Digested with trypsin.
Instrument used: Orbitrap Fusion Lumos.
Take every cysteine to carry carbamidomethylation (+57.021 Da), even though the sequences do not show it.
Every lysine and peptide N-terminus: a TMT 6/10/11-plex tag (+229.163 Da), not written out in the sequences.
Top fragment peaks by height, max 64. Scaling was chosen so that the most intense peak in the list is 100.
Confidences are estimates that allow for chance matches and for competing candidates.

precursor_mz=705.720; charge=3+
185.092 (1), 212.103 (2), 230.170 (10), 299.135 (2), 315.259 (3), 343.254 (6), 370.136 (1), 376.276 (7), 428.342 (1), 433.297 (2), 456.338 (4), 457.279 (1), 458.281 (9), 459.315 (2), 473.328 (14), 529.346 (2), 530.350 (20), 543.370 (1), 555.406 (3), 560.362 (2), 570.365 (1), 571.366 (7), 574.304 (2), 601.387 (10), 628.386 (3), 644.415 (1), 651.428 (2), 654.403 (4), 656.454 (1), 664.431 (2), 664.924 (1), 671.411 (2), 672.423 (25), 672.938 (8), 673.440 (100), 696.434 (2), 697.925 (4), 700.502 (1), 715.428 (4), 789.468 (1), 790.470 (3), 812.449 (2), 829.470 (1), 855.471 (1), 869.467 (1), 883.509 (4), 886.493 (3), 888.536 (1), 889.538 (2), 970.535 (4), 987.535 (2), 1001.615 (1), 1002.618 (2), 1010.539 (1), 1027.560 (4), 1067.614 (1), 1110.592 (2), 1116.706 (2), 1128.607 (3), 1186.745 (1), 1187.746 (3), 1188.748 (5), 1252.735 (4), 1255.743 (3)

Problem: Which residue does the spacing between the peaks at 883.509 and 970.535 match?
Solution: They sit 87.026 apart, and that matches serine (S) (residue mass 87.032).

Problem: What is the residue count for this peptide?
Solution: 17 residues in total.

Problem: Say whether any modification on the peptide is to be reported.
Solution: The answer is no.

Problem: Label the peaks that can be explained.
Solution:
  376.276 y1 +K
  473.328 y2 +P
  530.350 y3 +G
  601.387 y4 +A
  715.428 y5 +N
  829.470 y6 +N
  886.493 y7 +G
  987.535 y8 +T
  343.254 b1 +L
  458.281 b2 +D
  571.366 b3 +I
  883.509 b6 +TPN
  970.535 b7 +S
  1027.560 b8 +G
  1128.607 b9 +T
  812.449 y6-NH3
  869.467 y7-NH3
  654.403 b4-H2O
  1010.539 b8-NH3
  1110.592 b9-H2O
  315.259 a1
  543.370 a3
  212.103 int. PN
  299.135 int. PNS
  230.170 whole tag

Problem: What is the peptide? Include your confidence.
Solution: LDITPNSGTTGNNAGPK, probability 99%

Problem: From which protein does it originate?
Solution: N-myc downstream-regulated gene 1 protein (NDRG1, A0ABI7WCY6), residues 411 to 427.

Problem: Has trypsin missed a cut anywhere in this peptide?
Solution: None were missed.

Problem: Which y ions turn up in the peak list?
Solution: y1, y2, y3, y4, y5, y6, y7 and y8.